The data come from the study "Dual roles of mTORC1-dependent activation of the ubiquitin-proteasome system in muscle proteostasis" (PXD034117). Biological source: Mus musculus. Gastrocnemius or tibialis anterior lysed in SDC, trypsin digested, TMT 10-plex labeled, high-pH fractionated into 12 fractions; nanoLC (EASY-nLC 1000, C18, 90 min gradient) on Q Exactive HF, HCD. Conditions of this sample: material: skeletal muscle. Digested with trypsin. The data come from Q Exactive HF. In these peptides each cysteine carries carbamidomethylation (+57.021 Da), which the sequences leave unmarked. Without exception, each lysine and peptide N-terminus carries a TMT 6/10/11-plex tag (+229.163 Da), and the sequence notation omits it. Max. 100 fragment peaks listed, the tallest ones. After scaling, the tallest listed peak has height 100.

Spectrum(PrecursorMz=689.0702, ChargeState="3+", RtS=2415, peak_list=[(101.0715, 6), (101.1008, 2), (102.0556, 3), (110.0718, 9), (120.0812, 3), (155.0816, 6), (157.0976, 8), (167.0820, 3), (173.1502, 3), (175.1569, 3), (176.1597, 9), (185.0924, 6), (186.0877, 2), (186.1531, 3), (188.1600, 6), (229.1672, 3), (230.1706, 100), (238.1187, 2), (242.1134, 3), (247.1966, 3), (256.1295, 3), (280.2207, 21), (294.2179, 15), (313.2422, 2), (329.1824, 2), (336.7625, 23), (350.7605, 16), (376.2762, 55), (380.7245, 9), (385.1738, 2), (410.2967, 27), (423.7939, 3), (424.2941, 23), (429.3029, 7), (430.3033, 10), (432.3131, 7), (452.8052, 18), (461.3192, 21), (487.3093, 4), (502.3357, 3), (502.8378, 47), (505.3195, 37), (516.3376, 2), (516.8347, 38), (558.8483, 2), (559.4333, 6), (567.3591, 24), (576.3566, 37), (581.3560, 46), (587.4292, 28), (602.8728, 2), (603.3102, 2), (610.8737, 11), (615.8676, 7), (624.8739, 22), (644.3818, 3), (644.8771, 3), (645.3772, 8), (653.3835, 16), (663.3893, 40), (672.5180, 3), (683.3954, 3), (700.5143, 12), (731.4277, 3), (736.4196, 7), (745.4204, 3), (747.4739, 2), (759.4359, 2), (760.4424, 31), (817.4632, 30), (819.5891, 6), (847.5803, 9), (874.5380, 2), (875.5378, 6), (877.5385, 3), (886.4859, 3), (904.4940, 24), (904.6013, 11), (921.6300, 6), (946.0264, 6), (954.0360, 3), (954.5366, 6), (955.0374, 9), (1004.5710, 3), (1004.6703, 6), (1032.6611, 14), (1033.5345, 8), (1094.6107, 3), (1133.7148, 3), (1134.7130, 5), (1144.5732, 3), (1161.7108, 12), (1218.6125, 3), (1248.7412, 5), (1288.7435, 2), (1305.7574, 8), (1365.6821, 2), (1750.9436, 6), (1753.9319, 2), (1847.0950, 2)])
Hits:
1. KLFGQESGPSAEK, 99%
Modifications: only the fixed ones
Molecular formula: C84[13C]12H156N19[15N]3O27
Calculated mass: 2064.1824 Da
Precursor error: +3.1 ppm
Taxon: Mus musculus
Ions assigned: y1 (376.2762) | y2 (505.3195) | y3 (576.3566) | y4 (663.3893) | y5 (760.4424) | y5++ (380.7245) | y6 (817.4632) | y7 (904.4940) | y8 (1033.5345) | y10 (1218.6125) | y11 (1365.6821) | b1 (587.4292) | b1++ (294.2179) | b2 (700.5143) | b2++ (350.7605) | b3 (847.5803) | b3++ (424.2941) | b4 (904.6013) | b4++ (452.8052) | b5 (1032.6611) | b5++ (516.8347) | b6 (1161.7108) | b6++ (581.3560) | b7 (1248.7412) | b7++ (624.8739) | b8 (1305.7574) | b8++ (653.3835) | b10++ (745.4204) | y2-H2O (487.3093) | y4-H2O (645.3772) | y7-H2O (886.4859) | y9-NH3 (1144.5732) | b7-H2O++ (615.8676) | b8-NH3 (1288.7435) | b8-H2O++ (644.3818) | b10-H2O++ (736.4196) | a1 (559.4333) | a2 (672.5180) | a3 (819.5891) | a5 (1004.6703) | a6 (1133.7148) | parent-NH3+++ (683.3954) | int(GP) (155.0816) | int(PS-CO) (157.0976) | int(PS-H2O) (167.0820) | int(PS) (185.0924) | int(GQ) (186.0877) | int(PSA-H2O) (238.1187) | int(SGP) (242.1134) | int(PSA) (256.1295) | int(PSAE) (385.1738) | imm. Q (101.0715) | imm. E (102.0556) | imm. F (120.0812) | whole tag (230.1706)